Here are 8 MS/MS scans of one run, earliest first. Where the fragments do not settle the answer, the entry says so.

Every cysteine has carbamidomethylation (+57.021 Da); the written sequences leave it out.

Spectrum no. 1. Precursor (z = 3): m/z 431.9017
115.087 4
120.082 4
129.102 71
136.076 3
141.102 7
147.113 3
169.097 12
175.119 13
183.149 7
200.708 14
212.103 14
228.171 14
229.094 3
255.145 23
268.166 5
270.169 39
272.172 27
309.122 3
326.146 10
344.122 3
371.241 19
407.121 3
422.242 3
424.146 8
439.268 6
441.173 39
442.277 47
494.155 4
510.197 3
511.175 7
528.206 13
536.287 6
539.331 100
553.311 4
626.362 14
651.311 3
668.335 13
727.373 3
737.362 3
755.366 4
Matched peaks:
mz,ion
175.12,y1 +R
272.17,y2 +P
371.24,y3 +V
442.28,y4 +A
539.33,y5 +P
270.17,y5²⁺
626.36,y6 +S
228.17,b2 +KV
439.27,b4 +PN
553.31,b5 +N
668.34,b6 +D
755.37,b7 +S
255.15,y2-NH3
422.24,b4-NH3
536.29,b5-NH3
651.31,b6-NH3
737.36,b7-H2O
727.37,a7
141.10,internal PA-CO
169.10,internal PA
212.10,internal PN
229.09,internal NN
268.17,internal PAV
326.15,internal PNN
344.12,internal NND
441.17,internal PNND
528.21,internal PNNDS
Top candidate: KVPNNDSPAVPR - 0.99

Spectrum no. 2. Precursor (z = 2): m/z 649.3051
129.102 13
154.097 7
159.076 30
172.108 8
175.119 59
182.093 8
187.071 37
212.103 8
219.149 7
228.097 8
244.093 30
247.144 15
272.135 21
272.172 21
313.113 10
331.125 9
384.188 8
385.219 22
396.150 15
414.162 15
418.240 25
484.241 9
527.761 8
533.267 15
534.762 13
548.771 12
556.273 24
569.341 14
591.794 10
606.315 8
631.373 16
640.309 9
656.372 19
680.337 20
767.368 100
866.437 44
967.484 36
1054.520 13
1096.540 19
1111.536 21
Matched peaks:
mz,ion
175.12,y1 +R
418.24,y3 +KD
533.27,y4 +D
680.34,y5 +F
767.37,y6 +S
384.19,y6²⁺
866.44,y7 +V
967.48,y8 +T
484.24,y8²⁺
1054.52,y9 +S
527.76,y9²⁺
1111.54,y10 +G
556.27,y10²⁺
591.79,y11²⁺ +A
187.07,b2 +DA
244.09,b3 +G
331.13,b4 +S
272.14,y2-H2O
313.11,b4-H2O
414.16,b5-H2O
159.08,a2
Top candidate: DAGSTVSFDKDR - 0.99

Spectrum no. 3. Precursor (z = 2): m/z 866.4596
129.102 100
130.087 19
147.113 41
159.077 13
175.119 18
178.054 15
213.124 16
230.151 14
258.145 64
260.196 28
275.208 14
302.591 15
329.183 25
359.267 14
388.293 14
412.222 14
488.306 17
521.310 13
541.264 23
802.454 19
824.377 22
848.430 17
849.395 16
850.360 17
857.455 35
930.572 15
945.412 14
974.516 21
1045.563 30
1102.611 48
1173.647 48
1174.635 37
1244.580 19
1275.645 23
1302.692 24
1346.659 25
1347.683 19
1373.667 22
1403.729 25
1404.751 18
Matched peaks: no ion series assigned
Top candidate: unassigned

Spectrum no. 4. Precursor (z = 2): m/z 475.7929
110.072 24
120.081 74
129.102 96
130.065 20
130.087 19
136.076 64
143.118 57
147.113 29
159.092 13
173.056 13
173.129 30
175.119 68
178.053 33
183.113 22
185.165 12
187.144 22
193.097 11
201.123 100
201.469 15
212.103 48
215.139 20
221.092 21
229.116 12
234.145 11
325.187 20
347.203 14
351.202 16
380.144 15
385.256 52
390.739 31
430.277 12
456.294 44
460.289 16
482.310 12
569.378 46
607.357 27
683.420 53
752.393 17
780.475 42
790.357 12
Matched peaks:
mz,ion
175.12,y1 +R
385.26,y3 +PL
456.29,y4 +A
569.38,y5 +L
683.42,y6 +N
780.48,y7 +P
390.74,y7²⁺
143.12,a2
325.19,internal PNL
Top candidate: AVPNLAPLR - 0.99

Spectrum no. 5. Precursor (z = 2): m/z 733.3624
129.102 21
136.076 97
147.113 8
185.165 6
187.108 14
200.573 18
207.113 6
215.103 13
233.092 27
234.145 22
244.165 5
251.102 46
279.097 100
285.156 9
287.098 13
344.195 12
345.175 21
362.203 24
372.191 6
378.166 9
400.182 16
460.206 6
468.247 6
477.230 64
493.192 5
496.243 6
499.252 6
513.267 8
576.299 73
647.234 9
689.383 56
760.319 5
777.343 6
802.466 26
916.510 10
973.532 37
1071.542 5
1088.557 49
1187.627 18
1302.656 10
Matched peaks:
mz,ion
147.11,y1 +K
234.15,y2 +S
362.20,y3 +Q
477.23,y4 +D
576.30,y5 +V
689.38,y6 +I
802.47,y7 +L
916.51,y8 +N
973.53,y9 +G
1088.56,y10 +D
1187.63,y11 +V
1302.66,y12 +D
279.10,b2 +YD
378.17,b3 +V
493.19,b4 +D
777.34,b7 +GNL
129.10,y1-H2O
344.20,y3-H2O
345.18,y3-NH3
460.21,y4-NH3
1071.54,y10-NH3
647.23,b6-NH3
760.32,b7-NH3
251.10,a2
187.11,internal DV-CO
215.10,internal DV
285.16,internal GNL
287.10,internal DGN
400.18,internal DGNL
136.08,immonium Y
Top candidate: YDVDGNLIVDQSK - 0.99

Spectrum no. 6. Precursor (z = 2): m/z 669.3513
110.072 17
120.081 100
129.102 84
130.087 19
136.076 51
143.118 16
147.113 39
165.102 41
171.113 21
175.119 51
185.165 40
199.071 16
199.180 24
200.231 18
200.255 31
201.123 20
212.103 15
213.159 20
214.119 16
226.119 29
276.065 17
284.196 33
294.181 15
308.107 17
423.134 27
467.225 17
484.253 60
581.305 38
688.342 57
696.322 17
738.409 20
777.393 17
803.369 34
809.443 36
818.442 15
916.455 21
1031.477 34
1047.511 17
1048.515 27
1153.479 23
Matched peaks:
mz,ion
147.11,y1 +K
738.41,y6
809.44,y7 +A
129.10,y1-H2O
130.09,y1-NH3
199.07,b2-H2O
120.08,immonium F
Top candidate: ESVNVAFETTLK - 0.90
Probable second peptide in the scan: FCDLDGFPPDR, charge 2, m/z 669.79; its peaks: y1 175.12, b2 308.11, b3 423.13, y4 484.25, y6 688.34, y7 803.37, y8 916.46, y9 1031.48

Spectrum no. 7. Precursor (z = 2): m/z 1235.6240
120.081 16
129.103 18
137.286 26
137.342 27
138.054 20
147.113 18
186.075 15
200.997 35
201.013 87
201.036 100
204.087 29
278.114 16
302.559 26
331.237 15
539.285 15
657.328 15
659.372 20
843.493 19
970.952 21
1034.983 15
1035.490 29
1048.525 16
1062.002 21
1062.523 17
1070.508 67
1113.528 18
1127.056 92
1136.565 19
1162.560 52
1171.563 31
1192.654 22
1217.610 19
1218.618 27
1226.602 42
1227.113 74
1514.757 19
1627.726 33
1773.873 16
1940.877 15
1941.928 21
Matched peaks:
mz,ion
147.11,y1 +K
331.24,y3 +IA
659.37,y6 +EQA
843.49,y8 +LA
1514.76,y14
1171.56,y21²⁺
1627.73,b14
1940.88,b17 +LAE
970.95,b17²⁺
1034.98,b18²⁺ +Q
1070.51,b19²⁺ +A
1127.06,b20²⁺ +I
1162.56,b21²⁺ +A
129.10,y1-H2O
1062.00,b19-NH3²⁺
1226.60,prec-H2O²⁺
1227.11,prec-NH3²⁺
1035.49,b18²⁺ iso1
Top candidate: KAQQELEEAEERADLAEQAIAK - 0.90

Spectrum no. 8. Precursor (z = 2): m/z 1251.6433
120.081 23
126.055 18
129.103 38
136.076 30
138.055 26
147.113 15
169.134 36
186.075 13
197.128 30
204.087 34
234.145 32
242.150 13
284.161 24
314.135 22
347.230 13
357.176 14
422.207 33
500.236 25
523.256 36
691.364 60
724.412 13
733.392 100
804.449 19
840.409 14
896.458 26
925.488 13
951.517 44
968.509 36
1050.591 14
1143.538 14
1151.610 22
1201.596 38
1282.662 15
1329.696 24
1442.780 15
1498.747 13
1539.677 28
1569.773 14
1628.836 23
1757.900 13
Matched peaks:
mz,ion
147.11,y1 +K
234.15,y2 +S
422.21,y4 +GM
523.26,y5 +T
733.39,y7 +PL
896.46,y8 +Y
1201.60,y11 +GTF
1329.70,y12 +K
1442.78,y13 +L
1628.84,y15 +GE
129.10,y1-H2O
357.18,b4-H2O
120.08,immonium F
136.08,immonium Y
Top candidate: VSSTLSGLEGELKGTFYPLTGMSK - 0.90

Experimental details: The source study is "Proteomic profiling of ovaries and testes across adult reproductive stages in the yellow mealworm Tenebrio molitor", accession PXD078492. Biological source: Tenebrio molitor. Sample details: material: ovary; time: 1 days post-eclosion. Proteolytic enzyme: trypsin. MS2 spectra: HCD, acquired on Q Exactive HF.